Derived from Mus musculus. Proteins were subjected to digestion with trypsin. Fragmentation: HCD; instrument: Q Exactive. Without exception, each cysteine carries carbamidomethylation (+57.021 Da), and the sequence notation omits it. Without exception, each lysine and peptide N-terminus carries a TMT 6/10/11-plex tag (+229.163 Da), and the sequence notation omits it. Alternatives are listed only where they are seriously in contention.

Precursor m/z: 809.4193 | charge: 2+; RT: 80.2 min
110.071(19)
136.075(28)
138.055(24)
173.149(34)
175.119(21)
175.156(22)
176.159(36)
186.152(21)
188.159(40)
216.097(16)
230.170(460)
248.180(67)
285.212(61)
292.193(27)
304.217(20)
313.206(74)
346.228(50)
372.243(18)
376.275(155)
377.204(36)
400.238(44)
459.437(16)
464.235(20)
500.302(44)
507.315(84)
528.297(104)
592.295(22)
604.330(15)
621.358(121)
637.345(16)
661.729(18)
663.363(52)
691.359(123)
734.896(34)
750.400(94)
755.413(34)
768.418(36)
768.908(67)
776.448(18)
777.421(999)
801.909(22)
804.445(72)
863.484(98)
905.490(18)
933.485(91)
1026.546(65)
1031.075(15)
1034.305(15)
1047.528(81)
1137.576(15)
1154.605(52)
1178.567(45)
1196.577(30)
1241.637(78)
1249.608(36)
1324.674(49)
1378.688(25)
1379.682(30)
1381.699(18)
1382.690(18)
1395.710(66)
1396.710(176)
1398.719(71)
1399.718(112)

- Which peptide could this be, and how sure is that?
  M(+15.99)SQYLENMK
Match confidence: confident, 99%
Other contenders: none

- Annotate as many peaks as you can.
  777.421 is parent-CH4SO^2, 230.170 is tag ion, 376.275 is y1, 691.359 is b4-CH4SO, 621.358 is y3, 528.297 is b3-CH4SO, 863.484 is y5, 750.400 is y4, 933.485 is b6-CH4SO, 507.315 is y2, 1047.528 is b7-CH4SO, 1241.637 is y8, 804.445 is b5-CH4SO, 1026.546 is y6, 1154.605 is y7, 1178.567 is b8-CH4SO, 400.238 is b2-CH4SO, 377.204 is b1, 136.075 is imm(Y), 592.295 is b3, 464.235 is b2, 604.330 is y3-NH3, 1137.576 is y7-NH3

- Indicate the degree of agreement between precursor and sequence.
  Calculated m/z 809.4227 implies an error of -4.2 ppm.

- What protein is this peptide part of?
  NADH-cytochrome b5 reductase 3 (Cyb5r3, Q9DCN2), residues 127 to 135.

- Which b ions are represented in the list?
  b1, b2 and b3.